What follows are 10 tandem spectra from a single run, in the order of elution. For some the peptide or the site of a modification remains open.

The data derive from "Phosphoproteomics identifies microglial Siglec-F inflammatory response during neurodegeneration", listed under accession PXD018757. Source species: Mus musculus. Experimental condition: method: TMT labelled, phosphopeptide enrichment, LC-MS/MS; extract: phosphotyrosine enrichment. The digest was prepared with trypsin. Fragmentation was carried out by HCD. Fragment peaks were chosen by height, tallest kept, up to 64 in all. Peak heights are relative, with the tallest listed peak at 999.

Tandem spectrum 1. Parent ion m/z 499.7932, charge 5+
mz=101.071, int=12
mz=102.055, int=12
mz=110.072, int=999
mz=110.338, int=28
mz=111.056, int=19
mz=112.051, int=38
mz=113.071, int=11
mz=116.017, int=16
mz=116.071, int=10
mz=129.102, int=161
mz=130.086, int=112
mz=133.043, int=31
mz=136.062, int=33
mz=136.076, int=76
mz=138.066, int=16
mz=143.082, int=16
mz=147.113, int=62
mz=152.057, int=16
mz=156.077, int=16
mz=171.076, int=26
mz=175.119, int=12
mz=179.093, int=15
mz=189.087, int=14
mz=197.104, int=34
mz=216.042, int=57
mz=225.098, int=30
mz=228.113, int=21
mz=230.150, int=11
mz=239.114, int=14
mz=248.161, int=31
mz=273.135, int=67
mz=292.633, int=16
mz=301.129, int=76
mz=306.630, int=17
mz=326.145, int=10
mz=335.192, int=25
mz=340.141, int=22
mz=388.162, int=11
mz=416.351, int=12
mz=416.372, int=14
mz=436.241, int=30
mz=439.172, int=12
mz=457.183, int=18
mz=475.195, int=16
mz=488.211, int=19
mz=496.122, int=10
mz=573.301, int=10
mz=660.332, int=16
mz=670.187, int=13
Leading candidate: HYSSHY(+79.97)DTRDDC(+57.02)AM(+15.99)SHTSTK, 0.75; else HYSSHYDT(+79.97)RDDC(+57.02)AM(+15.99)SHTSTK, 0.20
These differ only in where the modification sits.
Explained peaks, taking the likeliest candidate: 110.072 -> imm. H; 116.071 -> y2-NH3 2+; 129.102 -> y1-H2O; 130.086 -> y1-NH3; 133.043 -> imm. C(cam); 136.076 -> imm. Y; 147.113 -> y1; 171.076 -> TS-H2O internal; 189.087 -> TS internal; 197.104 -> SH-CO internal; 216.042 -> imm. Y(ph); 225.098 -> SH internal; 230.150 -> y2-H2O; 239.114 -> HT internal; 248.161 -> y2; 273.135 -> a2; 301.129 -> b2; 306.630 -> b5 2+; 326.145 -> SHT internal; 335.192 -> y3; 388.162 -> b3; 436.241 -> y4; 457.183 -> b4-H2O; 475.195 -> b4; 488.211 -> DTRD internal; 496.122 -> HY(+79.97)D internal; 573.301 -> y5; 660.332 -> y6

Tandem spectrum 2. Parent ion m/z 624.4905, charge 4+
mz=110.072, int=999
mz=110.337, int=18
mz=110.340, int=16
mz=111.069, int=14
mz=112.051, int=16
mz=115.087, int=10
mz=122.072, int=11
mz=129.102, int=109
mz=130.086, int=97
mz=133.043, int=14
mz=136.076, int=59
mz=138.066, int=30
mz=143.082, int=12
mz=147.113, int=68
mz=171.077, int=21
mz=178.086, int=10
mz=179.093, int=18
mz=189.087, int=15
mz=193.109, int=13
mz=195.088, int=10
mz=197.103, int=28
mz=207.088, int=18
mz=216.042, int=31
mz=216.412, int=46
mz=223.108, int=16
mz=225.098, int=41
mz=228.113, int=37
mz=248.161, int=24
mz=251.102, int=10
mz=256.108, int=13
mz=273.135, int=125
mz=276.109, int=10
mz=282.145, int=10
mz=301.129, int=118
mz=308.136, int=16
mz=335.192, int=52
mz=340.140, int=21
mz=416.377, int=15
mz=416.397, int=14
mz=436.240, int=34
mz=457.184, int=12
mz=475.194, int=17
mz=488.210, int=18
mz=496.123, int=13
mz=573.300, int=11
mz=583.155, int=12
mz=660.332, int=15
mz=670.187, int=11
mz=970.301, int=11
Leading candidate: HYSSHY(+79.97)DTRDDC(+57.02)AM(+15.99)SHTSTK, 0.70; else HYSSHYDT(+79.97)RDDC(+57.02)AM(+15.99)SHTSTK, 0.10
These differ only in where the modification sits.
Explained peaks, taking the likeliest candidate: 110.072 -> imm. H; 129.102 -> y1-H2O; 130.086 -> y1-NH3; 133.043 -> imm. C(cam); 136.076 -> imm. Y; 147.113 -> y1; 171.077 -> TS-H2O internal; 189.087 -> TS internal; 197.103 -> SH-CO internal; 207.088 -> SH-H2O internal; 216.042 -> imm. Y(ph); 223.108 -> YS-CO internal; 225.098 -> SH internal; 248.161 -> y2; 251.102 -> YS internal; 273.135 -> a2; 301.129 -> b2; 335.192 -> y3; 436.240 -> y4; 457.184 -> b4-H2O; 475.194 -> b4; 488.210 -> DTRD internal; 496.123 -> HY(+79.97)D internal; 573.300 -> y5; 583.155 -> SHY(+79.97)D internal; 660.332 -> y6; 970.301 -> b7

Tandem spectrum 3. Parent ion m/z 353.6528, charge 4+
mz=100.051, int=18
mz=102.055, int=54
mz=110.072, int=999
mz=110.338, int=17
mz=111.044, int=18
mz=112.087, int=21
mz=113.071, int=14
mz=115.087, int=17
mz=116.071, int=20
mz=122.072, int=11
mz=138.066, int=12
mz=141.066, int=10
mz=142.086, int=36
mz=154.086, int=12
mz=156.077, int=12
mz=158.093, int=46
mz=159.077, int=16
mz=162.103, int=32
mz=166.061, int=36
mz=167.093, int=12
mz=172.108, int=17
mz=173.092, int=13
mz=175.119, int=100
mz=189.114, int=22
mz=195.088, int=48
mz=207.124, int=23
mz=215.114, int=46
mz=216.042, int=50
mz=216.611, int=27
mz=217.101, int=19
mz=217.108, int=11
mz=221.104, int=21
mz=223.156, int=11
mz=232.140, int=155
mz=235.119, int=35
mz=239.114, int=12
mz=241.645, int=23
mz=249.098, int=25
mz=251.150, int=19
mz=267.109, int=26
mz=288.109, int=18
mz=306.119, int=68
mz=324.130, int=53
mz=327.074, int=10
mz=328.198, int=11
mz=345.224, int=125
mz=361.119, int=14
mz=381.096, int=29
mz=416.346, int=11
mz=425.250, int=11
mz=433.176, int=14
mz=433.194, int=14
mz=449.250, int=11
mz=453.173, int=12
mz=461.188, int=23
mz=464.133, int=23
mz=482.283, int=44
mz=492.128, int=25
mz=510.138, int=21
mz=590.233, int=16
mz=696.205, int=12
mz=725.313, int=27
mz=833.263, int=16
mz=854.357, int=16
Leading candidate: PHGEHEY(+79.97)HLGR, 0.99
Molecular formula: C58H83N20O20P
Explained peaks: 102.055 -> imm. E; 110.072 -> imm. H; 112.087 -> imm. R-NH3; 158.093 -> y1-NH3; 167.093 -> HG-CO internal; 175.119 -> y1; 195.088 -> HG internal; 207.124 -> a2; 215.114 -> y2-NH3; 216.042 -> imm. Y(ph); 217.108 -> b2-H2O; 223.156 -> HL-CO internal; 232.140 -> y2; 235.119 -> b2; 239.114 -> EH-CO internal; 241.645 -> y4 2+; 249.098 -> EH-H2O internal; 251.150 -> HL internal; 267.109 -> EH internal; 306.119 -> HGE-H2O internal; 324.130 -> HGE internal; 328.198 -> y3-NH3; 345.224 -> y3; 381.096 -> Y(+79.97)H internal; 453.173 -> GEHE internal; 461.188 -> HGEH internal; 482.283 -> y4; 492.128 -> HEY(+79.97)-H2O internal; 510.138 -> HEY(+79.97) internal; 725.313 -> y5; 854.357 -> y6

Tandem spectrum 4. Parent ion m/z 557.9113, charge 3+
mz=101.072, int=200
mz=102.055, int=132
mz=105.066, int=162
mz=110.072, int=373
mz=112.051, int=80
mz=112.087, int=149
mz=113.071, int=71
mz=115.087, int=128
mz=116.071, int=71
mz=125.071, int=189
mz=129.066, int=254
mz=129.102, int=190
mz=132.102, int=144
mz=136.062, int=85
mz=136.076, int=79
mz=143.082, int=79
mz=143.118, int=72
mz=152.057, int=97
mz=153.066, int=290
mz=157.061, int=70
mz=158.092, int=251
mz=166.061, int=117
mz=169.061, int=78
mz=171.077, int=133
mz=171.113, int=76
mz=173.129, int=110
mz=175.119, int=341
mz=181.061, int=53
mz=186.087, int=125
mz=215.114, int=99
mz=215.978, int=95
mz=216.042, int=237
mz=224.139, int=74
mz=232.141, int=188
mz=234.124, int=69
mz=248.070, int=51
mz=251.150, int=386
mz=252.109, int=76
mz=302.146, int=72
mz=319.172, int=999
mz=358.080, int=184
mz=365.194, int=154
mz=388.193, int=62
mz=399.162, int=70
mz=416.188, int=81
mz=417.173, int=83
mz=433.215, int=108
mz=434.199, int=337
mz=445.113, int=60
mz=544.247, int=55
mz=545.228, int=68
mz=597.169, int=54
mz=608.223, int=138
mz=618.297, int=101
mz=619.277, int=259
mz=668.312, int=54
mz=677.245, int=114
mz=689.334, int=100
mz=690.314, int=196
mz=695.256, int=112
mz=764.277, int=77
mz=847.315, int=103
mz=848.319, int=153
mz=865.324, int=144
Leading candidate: LHNY(+79.97)SSTVAGQN(+0.98)SGR, 0.85
Molecular formula: C65H103N22O28P
Explained peaks: 101.072 -> imm. Q; 110.072 -> imm. H; 112.087 -> imm. R-NH3; 129.066 -> AG internal; 136.076 -> imm. Y; 143.118 -> VA-CO internal; 158.092 -> y1-NH3; 171.113 -> VA internal; 175.119 -> y1; 186.087 -> GQ internal; 215.114 -> y2-NH3; 216.042 -> imm. Y(ph); 232.141 -> y2; 251.150 -> b2; 252.109 -> HN internal; 302.146 -> y3-NH3; 319.172 -> y3; 358.080 -> NY(+79.97) internal; 365.194 -> b3; 416.188 -> y4-H2O; 417.173 -> y4-NH3; 434.199 -> y4; 445.113 -> NY(+79.97)S internal; 544.247 -> y5-H2O; 545.228 -> y5-NH3; 608.223 -> b4; 619.277 -> y6; 677.245 -> b5-H2O; 690.314 -> y7; 695.256 -> b5; 764.277 -> b6-H2O; 865.324 -> b7-H2O

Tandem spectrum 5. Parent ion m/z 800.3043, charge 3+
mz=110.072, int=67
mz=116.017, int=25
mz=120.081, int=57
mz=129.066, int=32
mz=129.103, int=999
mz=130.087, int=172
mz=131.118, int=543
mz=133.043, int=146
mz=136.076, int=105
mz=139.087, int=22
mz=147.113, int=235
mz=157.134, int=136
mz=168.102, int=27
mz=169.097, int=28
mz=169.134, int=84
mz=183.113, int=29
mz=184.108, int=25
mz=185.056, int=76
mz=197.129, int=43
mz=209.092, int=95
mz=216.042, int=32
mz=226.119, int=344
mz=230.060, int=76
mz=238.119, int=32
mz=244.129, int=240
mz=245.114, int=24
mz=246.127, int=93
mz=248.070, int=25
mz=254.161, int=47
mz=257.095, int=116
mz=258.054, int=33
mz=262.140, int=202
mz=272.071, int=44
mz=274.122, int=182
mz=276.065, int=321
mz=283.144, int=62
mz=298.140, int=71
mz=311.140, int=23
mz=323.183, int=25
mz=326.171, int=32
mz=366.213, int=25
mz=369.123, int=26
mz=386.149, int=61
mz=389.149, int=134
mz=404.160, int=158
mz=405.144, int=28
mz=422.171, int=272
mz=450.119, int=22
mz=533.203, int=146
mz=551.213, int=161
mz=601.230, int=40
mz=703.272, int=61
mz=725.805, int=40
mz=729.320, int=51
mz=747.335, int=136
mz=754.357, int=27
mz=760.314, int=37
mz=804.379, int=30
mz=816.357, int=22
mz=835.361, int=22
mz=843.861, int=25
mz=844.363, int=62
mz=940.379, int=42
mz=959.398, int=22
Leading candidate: LC(+57.02)DKPAS(+79.97)PRHY(+79.97)S(+79.97)PVEC(+57.02)DK, 0.85
Molecular formula: C91H146N27O39P3S2
Explained peaks: 110.072 -> imm. H; 129.103 -> y1-H2O; 130.087 -> y1-NH3; 133.043 -> imm. C(cam); 136.076 -> imm. Y; 147.113 -> y1; 216.042 -> imm. Y(ph); 244.129 -> y2-H2O; 245.114 -> y2-NH3; 246.127 -> a2; 262.140 -> y2; 274.122 -> b2; 326.171 -> PVE internal; 389.149 -> b3; 404.160 -> y3-H2O; 405.144 -> y3-NH3; 422.171 -> y3; 533.203 -> y4-H2O; 551.213 -> y4; 601.230 -> PVEC(+57.02)D internal; 729.320 -> y6-H2O; 747.335 -> y6; 754.357 -> b7-H3PO4; 816.357 -> y7-H3PO4; 940.379 -> b15-H3PO4 2+

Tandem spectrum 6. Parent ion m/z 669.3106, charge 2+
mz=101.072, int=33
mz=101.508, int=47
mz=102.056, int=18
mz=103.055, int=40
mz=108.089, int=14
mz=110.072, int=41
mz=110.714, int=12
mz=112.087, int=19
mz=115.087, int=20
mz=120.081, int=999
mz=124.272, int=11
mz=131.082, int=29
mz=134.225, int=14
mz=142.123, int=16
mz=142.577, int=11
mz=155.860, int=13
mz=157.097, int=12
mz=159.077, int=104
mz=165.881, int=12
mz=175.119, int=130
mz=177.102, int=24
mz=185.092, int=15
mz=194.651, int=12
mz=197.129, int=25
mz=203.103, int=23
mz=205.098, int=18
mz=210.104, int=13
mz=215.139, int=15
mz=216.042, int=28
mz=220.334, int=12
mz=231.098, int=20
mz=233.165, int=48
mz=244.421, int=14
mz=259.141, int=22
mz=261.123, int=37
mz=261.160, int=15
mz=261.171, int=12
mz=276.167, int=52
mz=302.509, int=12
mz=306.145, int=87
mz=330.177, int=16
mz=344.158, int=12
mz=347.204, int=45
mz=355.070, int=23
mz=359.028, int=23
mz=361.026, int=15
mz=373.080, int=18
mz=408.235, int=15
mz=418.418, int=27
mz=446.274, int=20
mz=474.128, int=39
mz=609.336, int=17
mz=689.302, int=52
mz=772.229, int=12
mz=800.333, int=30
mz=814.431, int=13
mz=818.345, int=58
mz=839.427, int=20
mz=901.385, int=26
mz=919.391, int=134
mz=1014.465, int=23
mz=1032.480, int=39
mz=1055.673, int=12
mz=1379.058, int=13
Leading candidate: TGFLTEY(+79.97)VATR, 0.99
Molecular formula: C57H89N14O21P
Explained peaks: 102.056 -> imm. E; 112.087 -> imm. R-NH3; 120.081 -> imm. F; 131.082 -> a2; 159.077 -> b2; 175.119 -> y1; 177.102 -> GF-CO internal; 197.129 -> LT-H2O internal; 203.103 -> TE-CO internal; 205.098 -> GF internal; 215.139 -> LT internal; 216.042 -> imm. Y(ph); 231.098 -> TE internal; 233.165 -> FL-CO internal; 259.141 -> y2-NH3; 261.160 -> FL internal; 276.167 -> y2; 306.145 -> b3; 330.177 -> y3-NH3; 347.204 -> y3; 355.070 -> EY(+79.97)-H2O internal; 373.080 -> EY(+79.97) internal; 446.274 -> y4; 474.128 -> TEY(+79.97) internal; 689.302 -> y5; 800.333 -> y6-H2O; 818.345 -> y6; 901.385 -> y7-H2O; 919.391 -> y7; 1014.465 -> y8-H2O; 1032.480 -> y8

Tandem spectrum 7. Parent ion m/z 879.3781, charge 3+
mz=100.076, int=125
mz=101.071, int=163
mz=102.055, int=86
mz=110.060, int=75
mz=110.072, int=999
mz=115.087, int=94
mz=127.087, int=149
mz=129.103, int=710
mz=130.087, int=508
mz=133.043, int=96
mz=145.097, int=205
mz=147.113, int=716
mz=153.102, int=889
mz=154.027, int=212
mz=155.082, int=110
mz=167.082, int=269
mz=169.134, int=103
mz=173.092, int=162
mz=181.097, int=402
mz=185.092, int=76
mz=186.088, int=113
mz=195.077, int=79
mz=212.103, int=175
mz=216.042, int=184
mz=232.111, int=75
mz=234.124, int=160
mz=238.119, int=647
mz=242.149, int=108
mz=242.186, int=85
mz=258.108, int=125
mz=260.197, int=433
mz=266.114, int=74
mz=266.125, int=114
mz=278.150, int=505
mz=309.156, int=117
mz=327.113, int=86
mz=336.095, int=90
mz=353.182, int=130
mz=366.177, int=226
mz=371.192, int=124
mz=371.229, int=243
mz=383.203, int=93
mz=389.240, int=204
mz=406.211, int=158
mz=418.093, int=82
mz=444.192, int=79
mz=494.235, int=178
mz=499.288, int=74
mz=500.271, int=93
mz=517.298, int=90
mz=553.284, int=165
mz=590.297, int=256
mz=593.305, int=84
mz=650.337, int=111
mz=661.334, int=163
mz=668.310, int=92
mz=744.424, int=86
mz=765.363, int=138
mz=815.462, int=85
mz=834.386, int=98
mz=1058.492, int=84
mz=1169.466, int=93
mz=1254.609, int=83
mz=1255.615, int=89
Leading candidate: ATT(+79.97)PPNQGRPDS(+79.97)PVY(+79.97)ANLQELK, 0.85
Molecular formula: C104H169N30O44P3
Explained peaks: 101.071 -> imm. Q; 102.055 -> imm. E; 129.103 -> y1-H2O; 130.087 -> y1-NH3; 145.097 -> a2; 147.113 -> y1; 155.082 -> b2-H2O; 173.092 -> b2; 216.042 -> imm. Y(ph); 242.186 -> y2-H2O; 260.197 -> y2; 309.156 -> PPN internal; 336.095 -> b3-H2O; 353.182 -> b4-H3PO4; 371.192 -> LQE internal; 371.229 -> y3-H2O; 389.240 -> y3; 494.235 -> PPNQG internal; 499.288 -> y4-H2O; 500.271 -> y4-NH3; 517.298 -> y4; 553.284 -> PNQGR internal; 650.337 -> PPNQGR internal; 744.424 -> y6; 815.462 -> y7; 1058.492 -> y8; 1254.609 -> y10; 1255.615 -> y10 iso1

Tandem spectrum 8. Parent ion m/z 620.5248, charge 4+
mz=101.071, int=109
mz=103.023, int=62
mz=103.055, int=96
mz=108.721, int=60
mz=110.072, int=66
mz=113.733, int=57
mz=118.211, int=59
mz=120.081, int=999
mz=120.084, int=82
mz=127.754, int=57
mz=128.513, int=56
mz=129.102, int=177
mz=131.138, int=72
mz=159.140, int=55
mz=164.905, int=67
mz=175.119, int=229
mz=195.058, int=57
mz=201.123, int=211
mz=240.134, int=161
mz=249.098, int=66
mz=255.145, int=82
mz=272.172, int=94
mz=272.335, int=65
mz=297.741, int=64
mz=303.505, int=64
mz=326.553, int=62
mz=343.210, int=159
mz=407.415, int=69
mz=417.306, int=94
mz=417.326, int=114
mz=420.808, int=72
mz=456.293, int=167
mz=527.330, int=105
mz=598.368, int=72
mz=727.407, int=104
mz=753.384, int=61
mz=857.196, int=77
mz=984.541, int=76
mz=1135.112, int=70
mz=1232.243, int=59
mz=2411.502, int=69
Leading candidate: QHSY(+79.97)DT(+79.97)FVDLQKEEAALAPR picked at isotope +1, 0.55; else QHS(+79.97)Y(+79.97)DTFVDLQKEEAALAPR picked at isotope +1, 0.25; else QHS(+79.97)YDT(+79.97)FVDLQKEEAALAPR picked at isotope +1, 0.05
These differ only in where the modification sits.
Explained peaks, taking the likeliest candidate: 101.071 -> a1; 110.072 -> imm. H; 120.081 -> imm. F; 175.119 -> y1; 249.098 -> b2-NH3; 255.145 -> y2-NH3; 272.172 -> y2; 343.210 -> y3; 456.293 -> y4; 527.330 -> y5; 598.368 -> y6; 727.407 -> y7; 984.541 -> y9

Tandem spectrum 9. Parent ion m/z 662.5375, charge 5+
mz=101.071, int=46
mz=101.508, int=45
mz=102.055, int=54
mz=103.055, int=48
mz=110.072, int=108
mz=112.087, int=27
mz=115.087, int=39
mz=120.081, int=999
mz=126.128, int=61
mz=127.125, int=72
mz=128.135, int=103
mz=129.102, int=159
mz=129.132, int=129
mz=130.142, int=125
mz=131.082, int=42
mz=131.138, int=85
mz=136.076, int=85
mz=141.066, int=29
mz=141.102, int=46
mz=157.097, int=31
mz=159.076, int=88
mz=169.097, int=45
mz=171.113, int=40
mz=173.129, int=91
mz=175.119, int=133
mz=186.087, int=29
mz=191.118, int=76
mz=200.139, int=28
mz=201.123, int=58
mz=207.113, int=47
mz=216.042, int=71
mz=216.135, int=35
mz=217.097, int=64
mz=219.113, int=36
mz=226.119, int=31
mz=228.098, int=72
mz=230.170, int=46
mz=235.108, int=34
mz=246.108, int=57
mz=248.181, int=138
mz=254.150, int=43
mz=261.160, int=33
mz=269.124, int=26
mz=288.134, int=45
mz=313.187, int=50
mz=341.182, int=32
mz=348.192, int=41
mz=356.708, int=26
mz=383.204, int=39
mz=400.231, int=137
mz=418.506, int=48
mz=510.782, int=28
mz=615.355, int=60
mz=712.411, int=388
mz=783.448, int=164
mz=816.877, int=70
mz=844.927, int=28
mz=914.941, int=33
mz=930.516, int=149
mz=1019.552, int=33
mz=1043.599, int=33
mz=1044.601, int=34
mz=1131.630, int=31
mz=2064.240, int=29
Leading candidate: RRPRPSGPDS(+79.97)PYANLGAFSASLFAPSKPQR picked at isotope +1, 0.50; else RRPRPSGPDSPY(+79.97)ANLGAFSASLFAPSKPQR picked at isotope +1, 0.20; else RRPRPSGPDSPYANLGAFS(+79.97)ASLFAPSKPQR picked at isotope +1, 0.10; else RRPRPSGPDSPYANLGAFSAS(+79.97)LFAPSKPQR picked at isotope +1, 0.05
These differ only in where the modification sits.
Explained peaks, taking the likeliest candidate: 101.071 -> imm. Q; 112.087 -> imm. R-NH3; 120.081 -> imm. F; 131.082 -> SA-CO internal; 136.076 -> imm. Y; 141.066 -> SA-H2O internal; 141.102 -> AP-CO internal; 159.076 -> SA internal; 169.097 -> AP internal; 171.113 -> LG internal; 173.129 -> SL-CO internal; 175.119 -> y1; 186.087 -> AN internal; 191.118 -> AF-CO internal; 201.123 -> SL internal; 207.113 -> YA-CO internal; 216.135 -> SK internal; 219.113 -> AF internal; 226.119 -> PQ internal; 228.098 -> SAS-H2O internal; 235.108 -> YA internal; 246.108 -> SAS internal; 261.160 -> LF internal; 313.187 -> PSK internal; 348.192 -> y6-NH3 2+; 356.708 -> y6 2+; 383.204 -> y3-NH3; 400.231 -> y3; 615.355 -> y5; 712.411 -> y6; 783.448 -> y7; 930.516 -> y8; 1019.552 -> b9; 1043.599 -> y9; 1044.601 -> y9 iso1

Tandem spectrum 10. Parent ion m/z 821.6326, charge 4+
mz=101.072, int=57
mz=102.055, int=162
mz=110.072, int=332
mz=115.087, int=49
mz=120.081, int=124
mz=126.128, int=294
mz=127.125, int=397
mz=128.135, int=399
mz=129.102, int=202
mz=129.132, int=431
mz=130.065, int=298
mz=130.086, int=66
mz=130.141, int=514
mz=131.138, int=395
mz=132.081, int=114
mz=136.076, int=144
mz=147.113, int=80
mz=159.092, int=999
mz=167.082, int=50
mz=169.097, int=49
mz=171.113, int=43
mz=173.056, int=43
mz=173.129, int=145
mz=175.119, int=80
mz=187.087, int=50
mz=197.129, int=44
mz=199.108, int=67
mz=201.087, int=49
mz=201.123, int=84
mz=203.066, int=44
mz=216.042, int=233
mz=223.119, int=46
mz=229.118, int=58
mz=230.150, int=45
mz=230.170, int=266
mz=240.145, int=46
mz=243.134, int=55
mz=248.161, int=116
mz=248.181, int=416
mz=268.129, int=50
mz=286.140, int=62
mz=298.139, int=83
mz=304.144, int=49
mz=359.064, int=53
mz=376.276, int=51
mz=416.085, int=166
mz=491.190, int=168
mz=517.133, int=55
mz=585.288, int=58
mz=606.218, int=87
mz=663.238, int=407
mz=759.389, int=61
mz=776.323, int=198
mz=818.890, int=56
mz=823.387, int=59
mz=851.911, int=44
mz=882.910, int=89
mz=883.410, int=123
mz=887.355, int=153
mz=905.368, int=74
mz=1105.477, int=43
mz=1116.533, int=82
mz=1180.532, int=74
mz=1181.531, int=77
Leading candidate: M(+15.99)RPIGHDGYHPTSVAEWLDSIELGDY(+79.97)TK, 0.90
Molecular formula: C142H212N37O49PS
Explained peaks: 102.055 -> imm. E; 110.072 -> imm. H; 129.102 -> y1-H2O; 130.086 -> y1-NH3; 136.076 -> imm. Y; 147.113 -> y1; 159.092 -> imm. W; 216.042 -> imm. Y(ph); 230.150 -> y2-H2O; 240.145 -> b2-CH4SO; 248.161 -> y2; 268.129 -> PTS-H2O internal; 286.140 -> PTS internal; 304.144 -> b2; 416.085 -> GDY(+79.97) internal; 491.190 -> y3; 517.133 -> GDY(+79.97)T internal; 585.288 -> PTSVAE internal; 606.218 -> y4; 663.238 -> y5; 759.389 -> b7-CH4SO; 776.323 -> y6; 823.387 -> b7; 882.910 -> b16 2+; 883.410 -> b16 2+ iso1; 887.355 -> y7-H2O; 905.368 -> y7; 1105.477 -> y9; 1116.533 -> b10-CH4SO; 1180.532 -> b10; 1181.531 -> b10 iso1